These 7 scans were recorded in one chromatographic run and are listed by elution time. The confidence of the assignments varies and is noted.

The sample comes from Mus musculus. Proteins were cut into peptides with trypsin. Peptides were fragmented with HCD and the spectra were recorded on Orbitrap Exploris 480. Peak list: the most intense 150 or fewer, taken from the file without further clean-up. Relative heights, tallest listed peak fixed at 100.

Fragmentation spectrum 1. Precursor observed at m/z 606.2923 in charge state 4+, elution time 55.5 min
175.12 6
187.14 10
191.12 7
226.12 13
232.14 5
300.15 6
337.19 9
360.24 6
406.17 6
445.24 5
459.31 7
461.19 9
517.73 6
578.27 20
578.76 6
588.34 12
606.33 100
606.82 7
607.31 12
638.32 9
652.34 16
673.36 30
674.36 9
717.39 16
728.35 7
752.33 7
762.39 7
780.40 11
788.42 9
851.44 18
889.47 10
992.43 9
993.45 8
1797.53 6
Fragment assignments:
  175.12 y1+
  232.14 y2+
  360.24 y3+
  459.31 y4+
  588.34 y5+
  717.39 y6+
  788.42 y7+
  889.47 y8+
  445.24 y8++
  638.32 y12++
  517.73 b9++
  300.15 int IAD
Top candidate: LPQEEGDHQIADAETAEEVKGR (strong, 90%)
Elemental formula: C100H160N30O40
Intensity explained: 23%
Source protein: Condensin complex subunit 1 (Ncapd2, Q8K2Z4)
Protein's organism: Mus musculus
Residues whose order the peaks leave open: L1-Q9, A11-E14

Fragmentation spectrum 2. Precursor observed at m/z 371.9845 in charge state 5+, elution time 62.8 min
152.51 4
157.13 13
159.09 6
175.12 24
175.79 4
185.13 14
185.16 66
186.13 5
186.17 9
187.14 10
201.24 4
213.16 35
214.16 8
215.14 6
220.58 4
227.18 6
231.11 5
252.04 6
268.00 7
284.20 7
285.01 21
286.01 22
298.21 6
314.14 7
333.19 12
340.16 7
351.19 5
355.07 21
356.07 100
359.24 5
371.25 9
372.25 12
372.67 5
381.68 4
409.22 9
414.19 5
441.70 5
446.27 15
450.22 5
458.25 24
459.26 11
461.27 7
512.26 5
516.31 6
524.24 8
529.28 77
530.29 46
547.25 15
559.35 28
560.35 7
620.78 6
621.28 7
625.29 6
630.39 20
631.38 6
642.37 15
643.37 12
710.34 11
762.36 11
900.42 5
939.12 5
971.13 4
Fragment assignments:
  175.12 y1+
  409.22 y3+
  524.24 y4+
  625.29 y5+
  762.36 y6+
  381.68 y6++
  450.22 y7++
  547.25 y9++
  620.78 y10++
  414.19 y10+++
  213.16 b2+
  284.20 b3+
  441.70 y7-NH3++
  185.16 a2+
  186.17 a2+ iso1
  214.16 b2+ iso1
Top candidate: VIAGQFFGHHHTDSFR (very strong, 99%)
Elemental formula: C85H118N26O22
Intensity explained: 26%
Source protein: Acid sphingomyelinase-like phosphodiesterase 3b (Smpdl3b, P58242)
Protein's organism: Mus musculus
Residues whose order the peaks leave open: V1-I2, G4-F6, G8-H9, S14-F15

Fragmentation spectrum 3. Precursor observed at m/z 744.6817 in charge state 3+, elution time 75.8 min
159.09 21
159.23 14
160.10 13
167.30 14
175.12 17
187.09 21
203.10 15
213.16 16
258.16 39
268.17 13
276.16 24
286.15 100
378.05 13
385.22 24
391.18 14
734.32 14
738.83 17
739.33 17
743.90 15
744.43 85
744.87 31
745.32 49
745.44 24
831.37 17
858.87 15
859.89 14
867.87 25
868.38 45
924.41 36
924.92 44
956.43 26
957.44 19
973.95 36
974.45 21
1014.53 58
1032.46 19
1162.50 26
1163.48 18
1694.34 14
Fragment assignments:
  276.16 y2+
  391.18 y3+
  734.32 y6+
  1162.50 y10+
  738.83 y13++
  867.87 y15++
  924.41 y16++
  973.95 y17++
  286.15 b2+
  385.22 b3+
  187.09 y3-H2O++
  858.87 y15-H2O++
  258.16 a2+
  213.16 int VL
  159.09 immonium W
  739.33 y13++ iso1
  868.38 y15++ iso1
  924.92 y16++ iso1
  974.45 y17++ iso1
Top candidate: VWVLEEADKGDQQDEVDEK (strong, 90%)
Elemental formula: C95H146N24O38
Intensity explained: 53%
Source protein: Apolipoprotein B receptor (Apobr, Q8VBT6)
Protein's organism: Mus musculus
Residues whose order the peaks leave open: V1-W2, A7-K9, G10-Q13, D14-V16, E18-K19

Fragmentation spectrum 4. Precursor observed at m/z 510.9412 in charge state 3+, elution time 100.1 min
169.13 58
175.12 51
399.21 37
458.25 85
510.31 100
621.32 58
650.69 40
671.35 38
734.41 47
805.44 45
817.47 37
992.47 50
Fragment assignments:
  175.12 y1+
  458.25 y3+
  621.32 y4+
  734.41 y5+
  805.44 y6+
Top candidate: VEGLQAQALYPWR (strong, 90%)
Elemental formula: C71H107N19O19
Intensity explained: 44%
Source protein: Intersectin-1 (Itsn1, Q9Z0R4)
Protein's organism: Mus musculus
Residues whose order the peaks leave open: V1-Q7, P11-W12

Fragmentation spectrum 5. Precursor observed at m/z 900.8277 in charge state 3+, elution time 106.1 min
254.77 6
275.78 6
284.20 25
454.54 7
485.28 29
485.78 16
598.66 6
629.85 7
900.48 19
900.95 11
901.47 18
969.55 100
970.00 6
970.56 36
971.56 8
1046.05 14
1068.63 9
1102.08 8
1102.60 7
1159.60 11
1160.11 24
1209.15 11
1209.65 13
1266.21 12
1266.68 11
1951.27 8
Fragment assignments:
  969.55 y9+
  485.28 y9++
  1068.63 y10+
  1102.08 y21++
  1159.60 y22++
  1209.15 y23++
  284.20 b3+
  970.00 b20-H2O++
  970.56 y9+ iso1
  971.56 y9+ iso2
  1160.11 y22++ iso1
  1209.65 y23++ iso1
Top candidate: AVLVDLNGTLHIEDAAVPGAQEALKR (weak, 60%); alternatively something unlisted (weak, 40%)

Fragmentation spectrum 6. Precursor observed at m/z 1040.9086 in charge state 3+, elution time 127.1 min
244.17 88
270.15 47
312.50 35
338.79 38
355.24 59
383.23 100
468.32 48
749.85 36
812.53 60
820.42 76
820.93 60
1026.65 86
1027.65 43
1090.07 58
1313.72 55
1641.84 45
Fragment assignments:
  244.17 y2+
  812.53 y7+
  1026.65 y9+
  383.23 b4+
  820.42 b15++
  355.24 a4+
  270.15 int PTA
  1027.65 y9+ iso1
Top candidate: LPTALWSGGRDWLADINDITILLTQIPK (weak, 60%); alternatively something unlisted (weak, 40%)

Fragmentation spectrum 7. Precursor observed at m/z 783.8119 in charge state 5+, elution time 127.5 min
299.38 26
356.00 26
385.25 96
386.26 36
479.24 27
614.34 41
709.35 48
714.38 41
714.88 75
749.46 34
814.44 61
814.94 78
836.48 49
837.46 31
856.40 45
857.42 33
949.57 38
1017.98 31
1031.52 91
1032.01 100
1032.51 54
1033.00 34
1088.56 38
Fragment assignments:
  385.25 y3+
  836.48 y7+
  949.57 y8+
  614.34 y10++
  714.38 y12++
  814.44 y14++
  479.24 b4+
  709.35 b6+
  856.40 b7+
  1031.52 b18++
  386.26 y3+ iso1
  814.94 y14++ iso1
  857.42 b7+ iso1
  1032.01 b18++ iso1
Top candidate: NLHNMVFIIDPVHETTAELISIAEMFLSNHIPLR (strong, 90%)
Elemental formula: C177H280N46O50S2
Intensity explained: 69%
Source protein: UDP-glucose:glycoprotein glucosyltransferase 1 (Uggt1, Q6P5E4)
Protein's organism: Mus musculus
Residues whose order the peaks leave open: N1-N4, M5-V6, I8-E18, S21-I22, A23-E24, M25-F26, S28-I31, P32-R34